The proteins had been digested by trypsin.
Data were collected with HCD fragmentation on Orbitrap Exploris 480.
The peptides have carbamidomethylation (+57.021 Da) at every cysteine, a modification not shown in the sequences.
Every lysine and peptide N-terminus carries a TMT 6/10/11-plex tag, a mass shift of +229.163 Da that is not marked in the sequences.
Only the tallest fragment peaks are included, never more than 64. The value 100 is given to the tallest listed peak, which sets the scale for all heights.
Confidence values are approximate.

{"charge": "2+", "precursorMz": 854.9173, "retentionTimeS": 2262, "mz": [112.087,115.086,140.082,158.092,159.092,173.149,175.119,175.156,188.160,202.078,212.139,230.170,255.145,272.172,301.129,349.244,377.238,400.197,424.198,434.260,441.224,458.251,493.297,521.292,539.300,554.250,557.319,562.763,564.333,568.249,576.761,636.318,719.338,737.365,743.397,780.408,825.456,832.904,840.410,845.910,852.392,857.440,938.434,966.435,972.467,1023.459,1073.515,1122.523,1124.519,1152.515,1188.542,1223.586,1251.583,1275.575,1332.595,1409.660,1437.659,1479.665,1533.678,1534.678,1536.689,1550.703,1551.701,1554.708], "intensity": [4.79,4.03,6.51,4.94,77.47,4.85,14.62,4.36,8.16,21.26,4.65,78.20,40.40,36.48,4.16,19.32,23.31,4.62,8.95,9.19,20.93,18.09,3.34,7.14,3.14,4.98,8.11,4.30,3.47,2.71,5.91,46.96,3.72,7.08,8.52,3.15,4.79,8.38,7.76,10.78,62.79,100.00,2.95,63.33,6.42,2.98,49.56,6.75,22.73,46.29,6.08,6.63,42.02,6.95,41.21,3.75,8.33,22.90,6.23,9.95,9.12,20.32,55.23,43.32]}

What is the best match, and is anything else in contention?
{"FGSDTDNWVWPR": "firm"}

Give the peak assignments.
112.087 immonium R-NH3
158.092 y1-NH3
159.092 immonium W
175.119 y1
230.170 intact tag
255.145 y2-NH3
272.172 y2
301.129 NW internal
349.244 a1
377.238 b1
400.197 NWV internal
434.260 b2
441.224 y3-NH3
458.251 y3
493.297 a3
521.292 b3
557.319 y4
636.318 b4
737.365 b5
743.397 y5
840.410 y6-NH3
845.910 precursor-H2O 2+
852.392 b6
857.440 y6
966.435 b7
972.467 y7
1073.515 y8
1124.519 a8
1152.515 b8
1188.542 y9
1223.586 a9
1251.583 b9
1275.575 y10
1332.595 y11
1409.660 a10
1437.659 b10

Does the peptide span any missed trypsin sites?
None present.

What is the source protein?
Dipeptidyl-peptidase (AOB46_19800, A0A0N0ZTA2, Chryseobacterium indologenes), residues 204 to 215 (not unique: other genes encoding it, 5).

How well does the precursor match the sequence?
By calculation the m/z is 854.9177, which means an error of -0.4 ppm.